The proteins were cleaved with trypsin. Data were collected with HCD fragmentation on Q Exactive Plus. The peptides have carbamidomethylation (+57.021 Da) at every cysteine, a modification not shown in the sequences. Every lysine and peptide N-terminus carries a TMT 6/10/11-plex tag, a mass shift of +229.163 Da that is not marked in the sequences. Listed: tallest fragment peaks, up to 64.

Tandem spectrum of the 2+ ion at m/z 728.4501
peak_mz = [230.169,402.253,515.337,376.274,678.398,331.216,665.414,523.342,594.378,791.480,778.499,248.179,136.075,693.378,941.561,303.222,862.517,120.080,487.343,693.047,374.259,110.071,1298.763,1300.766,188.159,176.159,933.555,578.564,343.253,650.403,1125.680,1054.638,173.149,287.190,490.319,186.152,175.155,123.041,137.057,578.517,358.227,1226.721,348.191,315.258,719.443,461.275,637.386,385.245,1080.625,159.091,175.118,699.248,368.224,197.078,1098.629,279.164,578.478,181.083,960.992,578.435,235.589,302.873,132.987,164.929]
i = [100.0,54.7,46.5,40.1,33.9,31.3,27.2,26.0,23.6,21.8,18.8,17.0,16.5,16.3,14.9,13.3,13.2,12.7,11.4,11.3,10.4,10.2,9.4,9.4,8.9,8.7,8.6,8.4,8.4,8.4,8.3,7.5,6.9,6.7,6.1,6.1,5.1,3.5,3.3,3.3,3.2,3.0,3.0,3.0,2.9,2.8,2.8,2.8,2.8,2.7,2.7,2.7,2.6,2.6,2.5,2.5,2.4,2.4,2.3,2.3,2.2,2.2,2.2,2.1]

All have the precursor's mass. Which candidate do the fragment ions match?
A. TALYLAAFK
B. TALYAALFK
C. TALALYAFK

The answer is A, TALYLAAFK.

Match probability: 99%
Peak identities: [(376.274, "y_1"), (523.342, "y_2"), (594.378, "y_3"), (665.414, "y_4"), (778.499, "y_5"), (941.561, "y_6"), (1054.638, "y_7"), (1125.680, "y_8"), (331.216, "b_1"), (402.253, "b_2"), (515.337, "b_3"), (678.398, "b_4"), (791.480, "b_5"), (862.517, "b_6"), (933.555, "b_7"), (1080.625, "b_8"), (303.222, "a_1"), (374.259, "a_2"), (487.343, "a_3"), (650.403, "a_4"), (719.443, "parent-H2O++"), (348.191, "int ALY"), (461.275, "int ALYL"), (120.080, "imm. F"), (136.075, "imm. Y"), (230.169, "cleaved tag")]